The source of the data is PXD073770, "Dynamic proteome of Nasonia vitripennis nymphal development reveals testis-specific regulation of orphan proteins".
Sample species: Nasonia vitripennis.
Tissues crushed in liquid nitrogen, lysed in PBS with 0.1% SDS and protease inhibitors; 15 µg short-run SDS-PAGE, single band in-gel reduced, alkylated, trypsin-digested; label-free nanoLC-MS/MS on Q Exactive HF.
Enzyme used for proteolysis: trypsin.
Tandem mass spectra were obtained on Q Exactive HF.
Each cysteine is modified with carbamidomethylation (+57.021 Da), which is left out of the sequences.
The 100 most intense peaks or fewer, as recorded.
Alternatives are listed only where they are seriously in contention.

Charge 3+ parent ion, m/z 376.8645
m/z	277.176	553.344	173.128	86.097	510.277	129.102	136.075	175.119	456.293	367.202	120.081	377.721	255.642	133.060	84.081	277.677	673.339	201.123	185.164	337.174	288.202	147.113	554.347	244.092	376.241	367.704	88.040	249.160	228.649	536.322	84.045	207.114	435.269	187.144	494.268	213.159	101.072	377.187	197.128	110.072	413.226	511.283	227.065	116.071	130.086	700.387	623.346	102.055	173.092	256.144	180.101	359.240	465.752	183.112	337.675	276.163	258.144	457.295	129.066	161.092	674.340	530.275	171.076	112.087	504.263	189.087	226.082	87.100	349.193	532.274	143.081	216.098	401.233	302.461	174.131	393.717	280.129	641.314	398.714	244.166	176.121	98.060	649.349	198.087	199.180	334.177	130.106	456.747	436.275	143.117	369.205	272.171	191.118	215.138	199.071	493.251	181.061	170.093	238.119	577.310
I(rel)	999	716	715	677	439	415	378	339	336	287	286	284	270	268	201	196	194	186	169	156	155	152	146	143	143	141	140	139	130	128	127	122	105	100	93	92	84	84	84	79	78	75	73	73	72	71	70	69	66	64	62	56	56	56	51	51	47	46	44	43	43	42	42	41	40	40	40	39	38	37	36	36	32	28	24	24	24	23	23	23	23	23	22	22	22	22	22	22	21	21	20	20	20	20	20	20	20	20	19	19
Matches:
1) DQVIYPHTR | very strong, 99%
Mods: none | Chemical formula: C50H77N15O15 | Calculated mass: 1127.5724 Da | Explained intensity: 31% | Backbone bonds with an ion: 7 of 8 | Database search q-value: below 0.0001
Explained peaks:
| m/z | ion |
|---|---|
| 84.045 | Q-NH3 immonium |
| 86.097 | L/I immonium |
| 87.100 | L/I immonium iso1 |
| 88.040 | a1 |
| 101.072 | Q immonium |
| 110.072 | H immonium |
| 112.087 | R-NH3 immonium |
| 136.075 | Y immonium |
| 175.119 | y1 |
| 176.121 | y1 iso1 |
| 207.114 | y3²⁺ |
| 216.098 | a2 |
| 226.082 | b2-H2O |
| 227.065 | b2-NH3 |
| 244.092 | b2 |
| 255.642 | y4²⁺ |
| 256.144 | y4²⁺ iso1 |
| 276.163 | y2 |
| 337.174 | y5²⁺ |
| 337.675 | y5²⁺ iso1 |
| 393.717 | y6²⁺ |
| 413.226 | y3 |
| 493.251 | y4-NH3 |
| 510.277 | y4 |
| 511.283 | y4 iso1 |
| 673.339 | y5 |
| 674.340 | y5 iso1 |